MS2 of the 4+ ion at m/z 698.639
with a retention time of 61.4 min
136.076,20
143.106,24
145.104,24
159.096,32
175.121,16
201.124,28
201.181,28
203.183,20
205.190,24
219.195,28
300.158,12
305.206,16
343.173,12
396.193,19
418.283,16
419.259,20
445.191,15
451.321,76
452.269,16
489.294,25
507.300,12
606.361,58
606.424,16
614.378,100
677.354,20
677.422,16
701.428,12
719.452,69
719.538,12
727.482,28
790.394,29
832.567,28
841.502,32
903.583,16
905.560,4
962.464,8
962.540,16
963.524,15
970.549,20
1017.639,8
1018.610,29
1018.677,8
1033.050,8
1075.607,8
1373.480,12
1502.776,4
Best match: (+304.21)-TTVLLADINDFNTVNEIYK(+304.21)
ID confidence: 90%
Modifications: an iTRAQ 8-plex tag on the N-terminus and an iTRAQ 8-plex tag on K19
Formula: C112[13C]14H203N29[15N]2O39
Explained intensity: 35%
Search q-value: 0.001
Protein match: 2-iminobutanoate/2-iminopropanoate deaminase (RIDA, P52758)
Residues the ladder does not order: T1-T2, V3-L4, L5-A6, I8-V14, N15-I17
Annotated peaks:
136.076,20 [immonium Y]
143.106,24 [?]
145.104,24 [?]
159.096,32 [?]
175.121,16 [?]
201.124,28 [?]
201.181,28 [?]
203.183,20 [?]
205.190,24 [?]
219.195,28 [?]
300.158,12 [?]
305.206,16 [?]
343.173,12 [?]
396.193,19 [?]
418.283,16 [?]
419.259,20 [?]
445.191,15 [?]
451.321,76 [y(1)]
452.269,16 [?]
489.294,25 [b(2)-H2O]
507.300,12 [b(2)]
606.361,58 [?]
606.424,16 [?]
614.378,100 [y(2)]
677.354,20 [?]
677.422,16 [?]
701.428,12 [?]
719.452,69 [b(4)]
719.538,12 [?]
727.482,28 [?]
790.394,29 [?]
832.567,28 [?]
841.502,32 [?]
903.583,16 [b(6)]
905.560,4 [?]
962.464,8 [?]
962.540,16 [?]
963.524,15 [?]
970.549,20 [y(5)]
1017.639,8 [?]
1018.610,29 [b(7)]
1018.677,8 [?]
1033.050,8 [?]
1075.607,8 [?]
1373.480,12 [?]
1502.776,4 [?]

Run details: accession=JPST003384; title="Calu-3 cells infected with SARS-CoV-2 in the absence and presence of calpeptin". The sample under study is from Homo sapiens. Experimental condition: strain: Calu-3; material: cells. For digestion, trypsin was used. Instrument = TripleTOF 5600.